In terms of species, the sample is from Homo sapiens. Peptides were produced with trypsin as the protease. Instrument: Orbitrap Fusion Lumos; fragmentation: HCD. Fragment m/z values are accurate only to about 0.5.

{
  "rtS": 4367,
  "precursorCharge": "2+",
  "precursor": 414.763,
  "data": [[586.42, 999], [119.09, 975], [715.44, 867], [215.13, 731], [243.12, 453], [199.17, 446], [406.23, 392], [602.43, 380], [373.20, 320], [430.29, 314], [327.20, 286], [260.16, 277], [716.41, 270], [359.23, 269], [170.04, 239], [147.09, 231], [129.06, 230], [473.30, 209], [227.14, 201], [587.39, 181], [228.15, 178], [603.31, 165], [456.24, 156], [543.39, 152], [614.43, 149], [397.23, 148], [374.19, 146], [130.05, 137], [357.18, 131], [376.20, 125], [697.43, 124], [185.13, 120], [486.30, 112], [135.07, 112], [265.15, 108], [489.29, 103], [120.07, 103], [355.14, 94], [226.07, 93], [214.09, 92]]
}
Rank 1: LEINVLK (prob. 90%)
Modified residues: none
Elemental formula: C38H69N9O11
Calculated monoisotopic mass: 827.5117 Da
Bond coverage: 6 of 6
Neutral mass: 827.511 Da
Order taken from the database: none
Explained peaks: 129.06 is y1-H2O, 147.09 is y1, 215.13 is a2, 243.12 is b2, 260.16 is y2, 359.23 is y3, 406.23 is parent-H2O^2+, 456.24 is y4-NH3, 473.30 is y4, 586.42 is y5, 587.39 is y5 iso1, 697.43 is y6-H2O, 715.44 is y6, 716.41 is y6 iso1